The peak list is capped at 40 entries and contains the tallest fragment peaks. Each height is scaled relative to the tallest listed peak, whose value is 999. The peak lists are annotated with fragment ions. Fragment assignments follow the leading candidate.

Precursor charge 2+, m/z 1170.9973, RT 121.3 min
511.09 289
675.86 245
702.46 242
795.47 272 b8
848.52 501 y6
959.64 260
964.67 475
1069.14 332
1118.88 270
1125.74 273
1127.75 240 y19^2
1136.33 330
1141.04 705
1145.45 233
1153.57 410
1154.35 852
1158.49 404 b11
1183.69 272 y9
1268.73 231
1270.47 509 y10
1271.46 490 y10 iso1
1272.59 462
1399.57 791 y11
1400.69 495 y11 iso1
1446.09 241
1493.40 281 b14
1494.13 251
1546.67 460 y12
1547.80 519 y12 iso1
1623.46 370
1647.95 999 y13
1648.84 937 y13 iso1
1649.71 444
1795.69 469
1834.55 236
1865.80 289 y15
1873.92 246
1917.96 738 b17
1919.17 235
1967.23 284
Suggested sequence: SASETAFTFESGYDFNYYNK - almost certain, 99%
Chemical formula: C107H141N23O37
Calculated monoisotopic mass: 2339.9859 Da
Mass error: -2.5 ppm
Matched intensity: 49%
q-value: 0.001
Taxon: Amphora coffeiformis

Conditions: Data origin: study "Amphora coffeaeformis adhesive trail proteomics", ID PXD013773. Species sampled: Amphora coffeiformis. Adhesive isolated, solubilized with hydroxylamine, Superdex gel filtration for HMW component, optional anhydrous HF deglycosylation; SDS-PAGE, lanes cut into 4-10 slices, in-gel trypsin digestion; nanoLC-MS/MS on LTQ Orbitrap (180 min) or Impact HD QTOF (60 min). Sample details: material: adhesive trail material. The proteins had been digested by trypsin. Fragment masses are of low resolution, good to about 0.5 m/z.